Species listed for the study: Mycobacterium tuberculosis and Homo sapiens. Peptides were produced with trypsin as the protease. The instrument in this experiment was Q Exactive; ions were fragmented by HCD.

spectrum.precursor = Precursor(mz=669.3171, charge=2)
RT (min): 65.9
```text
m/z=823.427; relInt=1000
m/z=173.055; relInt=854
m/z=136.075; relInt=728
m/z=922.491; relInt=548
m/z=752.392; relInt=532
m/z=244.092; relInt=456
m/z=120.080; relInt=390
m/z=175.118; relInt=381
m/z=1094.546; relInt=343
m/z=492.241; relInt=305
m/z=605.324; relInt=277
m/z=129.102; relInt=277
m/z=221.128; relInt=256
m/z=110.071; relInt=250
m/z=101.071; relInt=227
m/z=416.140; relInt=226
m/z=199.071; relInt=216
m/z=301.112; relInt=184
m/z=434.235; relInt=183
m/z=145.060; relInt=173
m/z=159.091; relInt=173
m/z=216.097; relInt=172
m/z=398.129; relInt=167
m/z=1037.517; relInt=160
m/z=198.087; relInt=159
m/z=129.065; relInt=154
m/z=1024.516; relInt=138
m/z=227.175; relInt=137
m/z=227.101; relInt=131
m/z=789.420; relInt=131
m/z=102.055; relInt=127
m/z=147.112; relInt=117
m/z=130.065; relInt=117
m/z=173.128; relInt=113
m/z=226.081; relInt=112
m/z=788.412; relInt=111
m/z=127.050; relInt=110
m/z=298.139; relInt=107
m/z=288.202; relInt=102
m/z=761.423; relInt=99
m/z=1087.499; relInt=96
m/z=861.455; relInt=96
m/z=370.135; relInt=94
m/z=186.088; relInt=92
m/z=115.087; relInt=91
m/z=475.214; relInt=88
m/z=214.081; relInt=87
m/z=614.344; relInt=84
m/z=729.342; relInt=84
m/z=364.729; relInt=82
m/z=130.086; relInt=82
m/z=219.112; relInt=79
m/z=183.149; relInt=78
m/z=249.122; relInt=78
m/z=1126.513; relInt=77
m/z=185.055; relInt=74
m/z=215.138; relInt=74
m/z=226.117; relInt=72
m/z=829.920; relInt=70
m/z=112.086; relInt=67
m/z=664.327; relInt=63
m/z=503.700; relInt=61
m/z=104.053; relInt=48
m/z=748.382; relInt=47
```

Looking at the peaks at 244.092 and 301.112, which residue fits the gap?
Peak-to-peak difference 57.020; matches glycine (G), residue mass 57.021.

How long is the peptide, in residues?
Number of residues: 13.

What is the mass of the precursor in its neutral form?
With 1.00728 as the proton mass, (m/z − 1.00728) × 2 = 1336.620 Da.

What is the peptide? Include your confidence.
DGAGDVAFIREST
Certainty: 99%
Alternatives: none found

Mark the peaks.
101.071 [internal GA-CO] | 102.055 [y1-H2O] | 112.086 [imm R-NH3] | 120.080 [imm F] | 129.065 [internal GA] | 145.060 [a2] | 173.055 [b2] | 186.088 [internal GAG] | 216.097 [a3] | 219.112 [internal AF] | 226.081 [b3-H2O] | 244.092 [b3] | 301.112 [b4] | 398.129 [b5-H2O] | 416.140 [b5] | 475.214 [y4-NH3] | 492.241 [y4] | 605.324 [y5] | 752.392 [y6] | 823.427 [y7] | 922.491 [y8] | 1037.517 [y9] | 1094.546 [y10]

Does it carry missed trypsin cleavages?
Yes; the enzyme missed 1, after R10.